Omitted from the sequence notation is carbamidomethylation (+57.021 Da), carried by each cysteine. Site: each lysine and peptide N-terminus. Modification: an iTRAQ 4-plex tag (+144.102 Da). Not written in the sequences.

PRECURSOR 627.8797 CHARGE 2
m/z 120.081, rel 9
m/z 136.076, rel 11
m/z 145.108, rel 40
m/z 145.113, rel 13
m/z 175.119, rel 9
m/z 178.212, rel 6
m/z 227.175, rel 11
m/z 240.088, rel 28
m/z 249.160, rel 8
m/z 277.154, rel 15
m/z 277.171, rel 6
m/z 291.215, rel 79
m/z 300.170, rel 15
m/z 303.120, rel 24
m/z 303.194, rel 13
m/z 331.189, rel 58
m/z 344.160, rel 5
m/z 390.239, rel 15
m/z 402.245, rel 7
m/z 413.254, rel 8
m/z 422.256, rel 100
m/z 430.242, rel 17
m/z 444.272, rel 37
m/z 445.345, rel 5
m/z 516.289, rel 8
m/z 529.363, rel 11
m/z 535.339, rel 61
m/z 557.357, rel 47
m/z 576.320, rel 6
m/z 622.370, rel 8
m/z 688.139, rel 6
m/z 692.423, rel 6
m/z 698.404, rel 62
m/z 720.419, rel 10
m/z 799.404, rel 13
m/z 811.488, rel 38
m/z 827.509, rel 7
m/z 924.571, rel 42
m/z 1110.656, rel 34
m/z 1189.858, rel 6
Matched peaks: 136.076 = imm(Y), 145.108 = whole tag, 227.175 = int(LL), 249.160 = int(LY-CO), 277.154 = int(LY), 291.215 = y1, 303.194 = a1, 331.189 = b1, 390.239 = int(LLY), 422.256 = y2, 444.272 = b2, 529.363 = a3, 535.339 = y3, 557.357 = b3, 692.423 = a4, 698.404 = y4, 720.419 = b4, 811.488 = y5, 924.571 = y6
ID: WLLYLMK (0.99)
Share of listed intensity explained: 73%
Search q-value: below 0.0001
Taxon: Mus musculus
Observed mass: 1253.745 Da

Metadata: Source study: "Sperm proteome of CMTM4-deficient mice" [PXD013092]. Sample origin: Mus musculus. Proteins were proteolysed with trypsin. MS/MS acquired on Q Exactive.